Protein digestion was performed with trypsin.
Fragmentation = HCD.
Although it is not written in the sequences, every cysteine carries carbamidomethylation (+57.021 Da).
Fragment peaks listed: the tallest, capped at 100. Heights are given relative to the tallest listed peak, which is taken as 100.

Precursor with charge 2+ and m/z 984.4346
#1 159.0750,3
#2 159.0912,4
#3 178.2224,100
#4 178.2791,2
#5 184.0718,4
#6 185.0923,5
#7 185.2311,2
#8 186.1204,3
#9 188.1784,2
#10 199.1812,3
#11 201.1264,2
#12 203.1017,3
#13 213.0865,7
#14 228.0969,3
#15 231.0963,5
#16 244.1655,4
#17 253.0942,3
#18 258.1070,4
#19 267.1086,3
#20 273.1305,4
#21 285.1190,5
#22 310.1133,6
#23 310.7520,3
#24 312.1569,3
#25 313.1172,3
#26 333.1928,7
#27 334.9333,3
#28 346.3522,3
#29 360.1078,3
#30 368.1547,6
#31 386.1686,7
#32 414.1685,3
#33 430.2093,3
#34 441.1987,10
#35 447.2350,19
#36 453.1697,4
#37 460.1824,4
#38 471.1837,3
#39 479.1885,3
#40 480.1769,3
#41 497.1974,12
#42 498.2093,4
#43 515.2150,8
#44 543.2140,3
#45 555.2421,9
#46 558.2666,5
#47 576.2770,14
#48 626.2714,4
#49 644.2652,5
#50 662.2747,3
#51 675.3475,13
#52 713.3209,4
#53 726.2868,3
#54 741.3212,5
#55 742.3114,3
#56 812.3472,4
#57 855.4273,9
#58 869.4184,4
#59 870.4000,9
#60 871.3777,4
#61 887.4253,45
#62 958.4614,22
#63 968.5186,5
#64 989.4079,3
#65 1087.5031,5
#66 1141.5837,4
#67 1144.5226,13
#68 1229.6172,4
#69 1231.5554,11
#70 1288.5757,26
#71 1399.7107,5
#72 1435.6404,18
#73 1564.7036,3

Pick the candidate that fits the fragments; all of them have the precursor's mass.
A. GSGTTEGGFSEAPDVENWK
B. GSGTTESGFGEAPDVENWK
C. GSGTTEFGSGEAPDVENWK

C, namely GSGTTEFGSGEAPDVENWK.

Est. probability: 99%
What each peak is: int. GT (159.08); imm W (159.09); b3-18 (184.07); int. PD-28 (185.09); int. TT (203.10); int. PD (213.09); int. TE (231.10); int. GEA (258.11); b4-18 (285.12); int. PDV (312.16); y2 (333.19); b5-18 (386.17); y3-17 (430.21); int. PDVE (441.20); y3 (447.24); b6-18 (515.22); int. PDVEN (555.24); y4-18 (558.27); y4 (576.28); b7-18 (662.27); y5 (675.35); int. PDVENW (741.32); y7-18 (869.42); y7-17 (870.40); y7 (887.43); y8 (958.46); y9 (1087.50); y10 (1144.52); y11 (1231.56); y12 (1288.58); y13 (1435.64); y14 (1564.70)